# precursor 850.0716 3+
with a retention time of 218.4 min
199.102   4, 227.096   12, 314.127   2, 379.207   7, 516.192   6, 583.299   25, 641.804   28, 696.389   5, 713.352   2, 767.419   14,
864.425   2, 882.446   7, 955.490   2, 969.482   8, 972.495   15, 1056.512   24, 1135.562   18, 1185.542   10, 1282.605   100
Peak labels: 379.207 y3 +GFR; 583.299 y5 +GF; 696.389 y6 +L; 767.419 y7 +A; 882.446 y8 +D; 969.482 y9 +S; 1056.512 y10 +S; 1185.542 y11 +E; 1282.605 y12 +P; 641.804 y12++; 972.495 b9; 1135.562 b10 +Y; 864.425 y8-H2O; 713.352 b7-H2O; 516.192 int(PESSD)
Peptide call: LTLNDSSLQYMPESSDALGFGFR
P(correct): 0.99
Close rivals: none
PTMs: none
Molecular formula: C112H170N28O38S
Precursor error: -0.9 ppm
Cleavages seen: 11 of 22
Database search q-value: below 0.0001

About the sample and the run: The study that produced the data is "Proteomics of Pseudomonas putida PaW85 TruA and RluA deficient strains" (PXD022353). In terms of species, the sample is from Pseudomonas putida KT2440. Recorded for this sample: strain: PaW85 (KT2440 isogenic); material: whole cells; genotype: rluA deletion; medium: M9 glucose + casamino acids; time: mid-log phase. Cleaved with trypsin. The instrument was LTQ Orbitrap XL.